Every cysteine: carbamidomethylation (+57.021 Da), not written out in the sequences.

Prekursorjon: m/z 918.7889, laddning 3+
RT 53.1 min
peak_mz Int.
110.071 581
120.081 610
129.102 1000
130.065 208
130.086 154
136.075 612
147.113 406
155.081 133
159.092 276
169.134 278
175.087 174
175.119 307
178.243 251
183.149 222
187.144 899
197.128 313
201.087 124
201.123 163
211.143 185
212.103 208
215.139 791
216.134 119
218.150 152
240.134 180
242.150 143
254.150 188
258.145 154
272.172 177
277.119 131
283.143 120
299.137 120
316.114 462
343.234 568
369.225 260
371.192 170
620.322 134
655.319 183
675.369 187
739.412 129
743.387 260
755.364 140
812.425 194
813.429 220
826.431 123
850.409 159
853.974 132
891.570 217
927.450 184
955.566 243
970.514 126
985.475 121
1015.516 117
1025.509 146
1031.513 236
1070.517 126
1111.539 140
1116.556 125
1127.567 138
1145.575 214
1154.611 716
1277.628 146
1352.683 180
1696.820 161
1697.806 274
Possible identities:
#1 AEDMPFLEDGRPVDLVLNPMGVPSR - high, 90%
Mass error: -2.5 ppm; Share of listed intensity explained: 18%; Bonds covered: 7 of 24; Protein: DNA-directed RNA polymerase subunit beta (rpoB, A0A2D3LHQ5); Protein positions: 1065-1089; Protein's organism: Prevotella intermedia
Assigned peaks: 1154.611 y21++; 120.081 immonium F; 316.114 b3+; 175.119 y1+; 743.387 y7+; 1111.539 b20-H2O++; 853.974 y16++; 970.514 y9+; 201.087 b2+

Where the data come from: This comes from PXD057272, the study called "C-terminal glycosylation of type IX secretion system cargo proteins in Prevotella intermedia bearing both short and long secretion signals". organism=Prevotella intermedia ATCC 25611 = DSM 20706. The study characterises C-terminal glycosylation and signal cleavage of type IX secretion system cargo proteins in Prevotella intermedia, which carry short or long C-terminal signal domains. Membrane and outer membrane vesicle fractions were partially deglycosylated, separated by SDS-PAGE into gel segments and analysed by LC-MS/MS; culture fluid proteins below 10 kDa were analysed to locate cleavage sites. Recorded for this sample: strain: ATCC 25611; medium: brain-heart infusion and tryptic soy broth with hemin, vitamin K and cysteine; time: 24 h growth. Proteins were digested with trypsin. The mass spectrometer was Orbitrap Fusion Lumos.